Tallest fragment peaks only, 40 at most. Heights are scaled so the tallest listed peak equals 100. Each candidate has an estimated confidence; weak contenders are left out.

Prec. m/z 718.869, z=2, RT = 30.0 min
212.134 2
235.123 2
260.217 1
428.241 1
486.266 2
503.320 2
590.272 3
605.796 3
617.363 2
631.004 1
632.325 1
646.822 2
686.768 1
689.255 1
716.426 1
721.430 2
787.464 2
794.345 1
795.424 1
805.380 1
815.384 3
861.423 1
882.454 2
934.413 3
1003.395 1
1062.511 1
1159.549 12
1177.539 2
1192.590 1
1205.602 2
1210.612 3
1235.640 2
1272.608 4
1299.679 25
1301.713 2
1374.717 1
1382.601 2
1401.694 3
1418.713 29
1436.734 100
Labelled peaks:
235.123 b(2)
503.320 y(4)
805.380 b(7)
934.413 b(8)
1062.511 b(9)
1159.549 b(10)-H2O
1177.539 b(10)
1272.608 b(11)-H2O
1299.679 y(11)
1436.734 precursor
Peptide call: HPQAEEIEKDIK
Confidence: near certain
Also possible: none found
Modifications: none | Formula: C62H101N17O22 | Calculated mass: 1435.7307 Da | Bonds covered: 6 of 11 | From protein: Envoplakin (EVPL, Q92817) | Stretches of unproven order: Q3-I7, I11-K12

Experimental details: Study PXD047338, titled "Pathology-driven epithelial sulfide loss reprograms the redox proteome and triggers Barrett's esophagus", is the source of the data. Source organism: Homo sapiens. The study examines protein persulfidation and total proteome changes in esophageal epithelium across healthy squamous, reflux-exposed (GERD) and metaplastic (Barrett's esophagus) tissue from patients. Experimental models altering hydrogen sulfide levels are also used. The sample: material: esophageal biopsy. The proteins were cleaved with trypsin. Run on timsTOF Pro 2.